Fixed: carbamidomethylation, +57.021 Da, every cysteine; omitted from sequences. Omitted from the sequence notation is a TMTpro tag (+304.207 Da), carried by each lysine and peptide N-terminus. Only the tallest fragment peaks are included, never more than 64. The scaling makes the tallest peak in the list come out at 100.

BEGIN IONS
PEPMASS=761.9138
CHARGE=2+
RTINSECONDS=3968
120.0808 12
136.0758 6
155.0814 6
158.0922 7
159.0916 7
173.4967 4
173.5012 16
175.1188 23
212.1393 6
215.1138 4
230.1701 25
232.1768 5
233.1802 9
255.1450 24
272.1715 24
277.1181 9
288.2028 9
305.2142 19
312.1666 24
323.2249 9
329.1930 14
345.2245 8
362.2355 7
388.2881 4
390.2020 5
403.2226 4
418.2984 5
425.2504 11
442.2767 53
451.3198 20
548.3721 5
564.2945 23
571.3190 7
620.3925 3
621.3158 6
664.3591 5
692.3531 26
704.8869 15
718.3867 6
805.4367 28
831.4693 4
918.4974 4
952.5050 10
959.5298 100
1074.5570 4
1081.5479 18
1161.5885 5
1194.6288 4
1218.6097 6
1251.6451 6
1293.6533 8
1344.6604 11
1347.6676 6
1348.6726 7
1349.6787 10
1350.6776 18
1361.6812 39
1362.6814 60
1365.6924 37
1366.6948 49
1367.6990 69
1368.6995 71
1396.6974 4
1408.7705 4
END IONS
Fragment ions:
y1	175.12
y2	272.17
y3	329.19
y4	442.28
y5	571.32
y6	718.39
y7	831.47
y9	959.53
y10	1074.56
y11	1161.59
b1	362.24
b3	564.29
b4	621.32
b5	692.35
b6	805.44
b7	952.51
b8	1081.55
b9	1194.63
b10	1251.65
y1-17	158.09
y2-17	255.15
y3-17	312.17
y4-17	425.25
a5	664.36
GP internal	155.08
FE internal	277.12
IFE internal	390.20
imm(F)	120.08
tag ion	305.21
Peptide candidates: {"GSDGAIFELGPR": 0.99}
PTMs: only the fixed ones
Formula: C61[13C]7H108N16[15N]2O21
Precursor mass error: +1.2 ppm
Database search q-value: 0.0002
Protein: Amine oxidase (Ppox, D3ZVN7)
Residues: 48-59
Order taken from the database: none

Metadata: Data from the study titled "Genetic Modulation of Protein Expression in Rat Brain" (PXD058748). The biological material was derived from Rattus norvegicus. Sample conditions: material: whole brain. The protease used was trypsin. The mass spectrometer used was Orbitrap Fusion, with HCD as the fragmentation method.